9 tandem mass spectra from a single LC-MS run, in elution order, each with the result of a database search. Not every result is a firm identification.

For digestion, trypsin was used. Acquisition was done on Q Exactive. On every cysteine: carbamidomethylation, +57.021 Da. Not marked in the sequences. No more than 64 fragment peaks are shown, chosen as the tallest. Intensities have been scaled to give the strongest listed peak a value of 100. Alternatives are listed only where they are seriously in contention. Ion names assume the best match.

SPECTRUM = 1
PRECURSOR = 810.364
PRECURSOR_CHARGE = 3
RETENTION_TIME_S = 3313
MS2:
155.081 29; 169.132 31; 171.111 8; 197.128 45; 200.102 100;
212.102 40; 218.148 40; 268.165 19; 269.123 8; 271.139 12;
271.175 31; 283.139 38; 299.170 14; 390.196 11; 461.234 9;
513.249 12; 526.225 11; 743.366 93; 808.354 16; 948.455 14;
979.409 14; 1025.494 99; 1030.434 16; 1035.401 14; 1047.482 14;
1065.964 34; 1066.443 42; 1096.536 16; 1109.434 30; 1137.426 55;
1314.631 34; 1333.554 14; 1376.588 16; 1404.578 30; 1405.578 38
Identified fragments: y2 (218.148); y4 (390.196); y5 (461.234); y8 (743.366); y11 (1025.494); y11++ (513.249); y12 (1096.536); y21++ (1030.434); y22++ (1065.964); b3 (200.102); b4 (299.170); b12 (1137.426); b14 (1333.554); b15 (1404.578); a4 (271.175); a12 (1109.434); a15 (1376.588); internal-PV-CO (169.132); internal-AV (171.111); internal-PV (197.128); internal-PN (212.102); internal-APV (268.165); internal-APN (283.139); internal-PNAAGD (526.225); b15 isotope (1405.578)
Best match: GAAVADDEEEGAPVAPNAPNAAGDAK + a sodium ion in place of a proton (+21.982 Da) (site open)
Confidence in the match: 40%

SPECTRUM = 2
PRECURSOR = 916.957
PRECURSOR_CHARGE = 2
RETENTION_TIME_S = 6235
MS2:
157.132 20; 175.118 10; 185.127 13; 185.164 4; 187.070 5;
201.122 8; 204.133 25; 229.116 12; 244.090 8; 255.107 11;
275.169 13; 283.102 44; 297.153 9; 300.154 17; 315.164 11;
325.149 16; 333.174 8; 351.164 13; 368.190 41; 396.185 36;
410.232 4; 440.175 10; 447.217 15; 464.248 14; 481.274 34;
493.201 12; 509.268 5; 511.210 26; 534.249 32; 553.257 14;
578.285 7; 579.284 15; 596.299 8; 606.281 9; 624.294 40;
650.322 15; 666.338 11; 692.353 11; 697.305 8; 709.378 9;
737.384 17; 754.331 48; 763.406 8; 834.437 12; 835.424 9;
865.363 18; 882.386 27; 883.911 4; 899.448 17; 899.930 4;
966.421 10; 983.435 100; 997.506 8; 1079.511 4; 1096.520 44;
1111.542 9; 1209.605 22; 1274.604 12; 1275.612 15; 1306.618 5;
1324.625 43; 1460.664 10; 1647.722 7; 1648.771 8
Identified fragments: y2 (204.133); y3 (333.174); y4 (447.217); y5 (534.249); y6 (697.305); y7 (754.331); y8 (882.386); y9 (983.435); y10 (1096.520); y11 (1209.605); y12 (1324.625); y16 (1648.771); b2 (185.127); b5 (396.185); b6 (509.268); b7 (624.294); b8 (737.384); y3-H2O (315.164); y8-NH3 (865.363); y11-H2O++ (596.299); y12-H2O (1306.618); b7-H2O (606.281); a2 (157.132); a5 (368.190); a6 (481.274); internal-EG (187.070); internal-ID-CO (201.122); internal-ID (229.116); internal-NE (244.090); internal-AN(-17.03)GG (283.102); internal-N(-17.03)GGI (325.149)
Best match: LAN(-17.03)GGIDLITQGYSNEGK
Confidence in the match: 70%

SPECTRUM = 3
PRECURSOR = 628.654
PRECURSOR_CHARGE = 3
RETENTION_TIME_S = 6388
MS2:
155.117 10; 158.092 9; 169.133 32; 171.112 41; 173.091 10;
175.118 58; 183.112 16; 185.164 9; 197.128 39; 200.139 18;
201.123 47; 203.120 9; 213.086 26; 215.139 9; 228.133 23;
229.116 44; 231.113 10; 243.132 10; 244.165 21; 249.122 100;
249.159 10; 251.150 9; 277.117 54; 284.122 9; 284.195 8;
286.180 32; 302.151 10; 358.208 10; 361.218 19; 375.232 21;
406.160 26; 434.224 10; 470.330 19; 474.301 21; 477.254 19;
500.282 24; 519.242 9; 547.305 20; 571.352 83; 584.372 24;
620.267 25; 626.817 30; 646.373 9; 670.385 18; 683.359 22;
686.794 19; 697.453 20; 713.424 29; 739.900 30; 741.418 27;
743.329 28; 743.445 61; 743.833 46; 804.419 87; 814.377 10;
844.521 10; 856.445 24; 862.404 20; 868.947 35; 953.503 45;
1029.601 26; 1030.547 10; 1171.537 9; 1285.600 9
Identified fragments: y1 (175.118); y3 (375.232); y4 (474.301); y5 (571.352); y5++ (286.180); y7 (713.424); y11++ (626.817); y12++ (683.359); y13++ (739.900); y14++ (804.419); y15++ (868.947); b2 (277.117); b3 (406.160); b4 (519.242); b9 (1171.537); y1-NH3 (158.092); y3-NH3 (358.208); a2 (249.122); internal-PV-CO (169.133); internal-VT-H2O (183.112); internal-PV (197.128); internal-VT (201.123); internal-EL-CO (215.139); internal-EL (243.132)
Best match: FEELLPQYEAAPVVTR with a sodium ion in place of a proton (+21.982 Da) (unlocalised)
Confidence in the match: 90%

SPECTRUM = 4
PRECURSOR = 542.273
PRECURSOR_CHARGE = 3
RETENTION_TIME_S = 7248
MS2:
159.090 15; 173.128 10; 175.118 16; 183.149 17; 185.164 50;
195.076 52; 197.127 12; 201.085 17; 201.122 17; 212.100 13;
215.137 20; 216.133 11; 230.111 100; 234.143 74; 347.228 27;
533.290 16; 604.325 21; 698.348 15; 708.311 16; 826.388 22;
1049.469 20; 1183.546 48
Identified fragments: y2 (234.143); y3 (347.228); y5 (533.290); y6 (604.325); y8 (826.388); y11 (1183.546); y13++ (698.348); b2 (230.111); y2-H2O (216.133); b2-H2O (212.100); internal-IS-CO (173.128); internal-IS (201.122)
Best match: TQLVDEIAEAADISK plus a sodium ion in place of a proton (+21.982 Da), site not determined
Confidence in the match: 90%

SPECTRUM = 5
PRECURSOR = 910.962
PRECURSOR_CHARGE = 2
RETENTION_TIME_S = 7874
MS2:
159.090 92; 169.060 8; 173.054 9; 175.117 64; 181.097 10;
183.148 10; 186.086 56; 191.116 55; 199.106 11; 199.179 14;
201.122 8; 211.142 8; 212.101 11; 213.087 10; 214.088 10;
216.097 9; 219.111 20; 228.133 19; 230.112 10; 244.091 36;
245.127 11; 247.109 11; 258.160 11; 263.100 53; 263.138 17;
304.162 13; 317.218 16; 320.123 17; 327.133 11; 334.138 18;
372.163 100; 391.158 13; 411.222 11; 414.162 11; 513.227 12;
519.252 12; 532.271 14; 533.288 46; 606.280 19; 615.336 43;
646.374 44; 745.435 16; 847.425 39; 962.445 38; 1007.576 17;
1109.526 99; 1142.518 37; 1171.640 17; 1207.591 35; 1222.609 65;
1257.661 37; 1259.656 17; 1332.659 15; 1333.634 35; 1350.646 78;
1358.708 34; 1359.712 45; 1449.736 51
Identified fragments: y3 (317.218); y5 (533.288); y6 (646.374); y7 (745.435); y9 (1007.576); y11 (1257.661); y12 (1358.708); b2 (219.111); b3 (334.138); b4 (391.158); a2 (191.116); y12 isotope (1359.712)
Best match: AFDGATSYYVVLTDGLK as its M+1 isotope
Confidence in the match: 99%
Modified residues: none
Intensity explained: 22%

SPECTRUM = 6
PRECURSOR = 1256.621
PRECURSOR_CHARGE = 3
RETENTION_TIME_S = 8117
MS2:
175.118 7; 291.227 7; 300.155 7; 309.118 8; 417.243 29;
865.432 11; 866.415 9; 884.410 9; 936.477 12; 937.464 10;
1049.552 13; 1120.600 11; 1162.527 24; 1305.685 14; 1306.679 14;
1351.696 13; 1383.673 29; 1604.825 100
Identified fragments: y1 (175.118); y3 (417.243); y7 (865.432); y8 (936.477); y9 (1049.552); y10 (1120.600); y12 (1305.685); y15 (1604.825); y24++ (1383.673); b11-H2O (884.410); internal-DIA (300.155); y12 isotope (1306.679)
Best match: GAGSAGTTDIAVPIYHNNM(+15.99)YLPTTGQALAGYLDIER as its M+1 isotope
Confidence in the match: 65%
Lower-ranked matches: GAGSAGTTDIAVPIYH(+15.99)NNMYLPTTGQALAGYLDIER as its M+1 isotope, probability 15%; GAGSAGTTDIAVP(+15.99)IYHNNMYLPTTGQALAGYLDIER as its M+1 isotope, probability 10%

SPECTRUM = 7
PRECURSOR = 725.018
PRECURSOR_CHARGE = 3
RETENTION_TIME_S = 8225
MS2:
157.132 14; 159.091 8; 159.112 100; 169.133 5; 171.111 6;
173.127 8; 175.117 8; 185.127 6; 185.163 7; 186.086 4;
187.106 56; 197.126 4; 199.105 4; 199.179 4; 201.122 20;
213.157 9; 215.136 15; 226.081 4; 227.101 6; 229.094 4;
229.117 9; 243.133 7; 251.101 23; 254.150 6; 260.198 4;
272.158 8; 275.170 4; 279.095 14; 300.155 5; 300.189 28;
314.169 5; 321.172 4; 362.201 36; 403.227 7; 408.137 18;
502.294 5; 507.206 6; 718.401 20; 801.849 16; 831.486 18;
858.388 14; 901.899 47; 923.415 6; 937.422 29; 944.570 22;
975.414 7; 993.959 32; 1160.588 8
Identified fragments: y3 (275.170); y4 (362.201); y10 (975.414); y15++ (801.849); y16++ (858.388); y17++ (901.899); y18++ (937.422); y19++ (993.959); b2 (187.106); b3 (300.189); y2-NH3 (201.122); a2 (159.112); internal-LA-CO (157.132); internal-LA (185.127); internal-VL-CO (185.163); internal-QG (186.086); internal-VL (213.157); internal-LE-CO (215.136); internal-LE (243.133); internal-LAS-H2O (254.150); internal-LAS (272.158)
Best match: SVLASLEEIQQGFNSADSGAK + a sodium ion in place of a proton (+21.982 Da) (site open)
Confidence in the match: 40%

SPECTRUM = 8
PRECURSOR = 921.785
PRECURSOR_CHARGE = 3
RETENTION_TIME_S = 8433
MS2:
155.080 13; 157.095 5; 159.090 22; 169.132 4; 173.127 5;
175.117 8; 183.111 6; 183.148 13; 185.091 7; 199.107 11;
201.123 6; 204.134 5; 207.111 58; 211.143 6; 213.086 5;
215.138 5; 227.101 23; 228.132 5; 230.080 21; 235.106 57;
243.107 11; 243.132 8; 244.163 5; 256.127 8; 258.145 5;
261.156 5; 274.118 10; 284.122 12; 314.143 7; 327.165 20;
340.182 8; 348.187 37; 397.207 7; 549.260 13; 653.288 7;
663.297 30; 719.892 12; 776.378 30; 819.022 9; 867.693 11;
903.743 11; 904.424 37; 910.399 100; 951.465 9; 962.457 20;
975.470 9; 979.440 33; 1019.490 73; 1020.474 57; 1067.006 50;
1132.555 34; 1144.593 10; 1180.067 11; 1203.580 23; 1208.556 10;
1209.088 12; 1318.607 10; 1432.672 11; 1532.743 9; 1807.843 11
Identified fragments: y2 (204.134); y6 (549.260); y7 (663.297); y8 (776.378); y9 (962.457); y10 (1019.490); y11 (1132.555); y12 (1203.580); y23++ (1180.067); y24++ (1208.556); b2 (235.106); b3 (348.187); b6 (653.288); b10 (979.440); b13 (1318.607); b14 (1432.672); a2 (207.111); internal-GP (155.080); internal-PS-CO (157.095); internal-PI-CO (183.148); internal-PS (185.091); internal-PI (211.143); internal-IE-CO (215.138); internal-LN (228.132); internal-NQ (243.107); internal-IE (243.132); internal-PSA (256.127); internal-FL (261.156); internal-NQA (314.143); internal-PSAA (327.165); internal-PIE (340.182); immonium W (159.090)
Best match: SFLGPEPSAAPIENQALGWLNSNGSGK plus a sodium ion in place of a proton (+21.982 Da), site not determined
Confidence in the match: 90%

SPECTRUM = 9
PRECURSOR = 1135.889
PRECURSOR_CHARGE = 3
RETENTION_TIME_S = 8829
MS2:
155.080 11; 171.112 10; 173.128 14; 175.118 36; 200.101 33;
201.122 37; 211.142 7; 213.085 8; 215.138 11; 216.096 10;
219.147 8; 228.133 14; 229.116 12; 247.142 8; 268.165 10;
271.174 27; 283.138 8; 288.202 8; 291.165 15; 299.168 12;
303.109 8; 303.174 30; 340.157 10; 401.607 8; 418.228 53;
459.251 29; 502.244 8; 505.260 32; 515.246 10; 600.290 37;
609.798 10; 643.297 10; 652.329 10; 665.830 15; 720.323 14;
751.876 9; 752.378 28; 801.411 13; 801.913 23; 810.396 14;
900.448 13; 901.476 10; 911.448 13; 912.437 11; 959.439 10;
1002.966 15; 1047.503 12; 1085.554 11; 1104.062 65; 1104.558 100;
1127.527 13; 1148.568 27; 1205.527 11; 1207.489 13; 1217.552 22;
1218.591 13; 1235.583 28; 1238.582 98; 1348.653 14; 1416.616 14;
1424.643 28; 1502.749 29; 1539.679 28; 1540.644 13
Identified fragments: y4 (418.228); y5 (505.260); y6 (652.329); y8 (810.396); y9 (911.448); y12 (1238.582); y14 (1424.643); y15 (1539.679); b8 (900.448); b10 (1148.568); b11 (1235.583); b11-NH3 (1218.591); b14-H2O (1502.749); a3 (228.133)
Best match: APSLQQQFFTSIATVFVDGEPTETGTFSPSSK as its M+1 isotope
Confidence in the match: 90%
Modified residues: none
Intensity explained: 31%